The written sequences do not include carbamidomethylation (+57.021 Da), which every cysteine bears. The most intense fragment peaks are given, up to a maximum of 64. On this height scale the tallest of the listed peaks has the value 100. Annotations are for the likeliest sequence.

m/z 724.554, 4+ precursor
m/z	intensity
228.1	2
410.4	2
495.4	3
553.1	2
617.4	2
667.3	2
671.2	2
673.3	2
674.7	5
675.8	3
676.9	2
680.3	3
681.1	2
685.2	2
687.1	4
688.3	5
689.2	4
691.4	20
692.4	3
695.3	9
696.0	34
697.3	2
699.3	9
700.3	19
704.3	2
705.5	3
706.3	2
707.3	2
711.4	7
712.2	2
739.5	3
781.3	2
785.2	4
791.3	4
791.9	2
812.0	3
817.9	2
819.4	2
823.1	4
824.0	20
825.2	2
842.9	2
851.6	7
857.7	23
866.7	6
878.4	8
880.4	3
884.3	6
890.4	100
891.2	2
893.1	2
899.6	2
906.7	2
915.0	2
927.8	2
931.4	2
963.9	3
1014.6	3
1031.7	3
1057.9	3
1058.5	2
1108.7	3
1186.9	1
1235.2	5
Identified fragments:
y8++: 495.4
y14++: 880.4
y15++ +S[Phospho]: 963.9
y16++ +T: 1014.6
y17++ +S: 1057.9
y21++: 1235.2
y21+++: 824.0
y23+++ +AK: 890.4
b2 +NL: 228.1
b7: 680.3
y15-H3PO4++: 915.0
y23-H3PO4+++ or y7-NH3: 857.7
parent-H3PO4++++: 700.3
Best candidate: NLAKPGVTSTS[Phospho]DS[Phospho]EDEDDQEGEKKR - more likely than not, 75%; NLAKPGVTS[Phospho]TSDS[Phospho]EDEDDQEGEKKR - less likely, 10%; NLAKPGVTST[Phospho]SDS[Phospho]EDEDDQEGEKKR - less likely, 5%
These differ only in where the modification sits.
Protein match: PC4 and SFRS1-interacting protein (Psip1, Q99JF8)
Residues: 262-286
Observed mass: 2894.187 Da

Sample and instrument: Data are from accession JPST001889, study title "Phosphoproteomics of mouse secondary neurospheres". Derived from Mus musculus. Experimental condition: material: secondary neurospheres (neural stem cells). Proteolytic enzyme: trypsin. Acquired on LTQ Orbitrap. Fragments were measured at unit resolution, so match them within 0.5 m/z.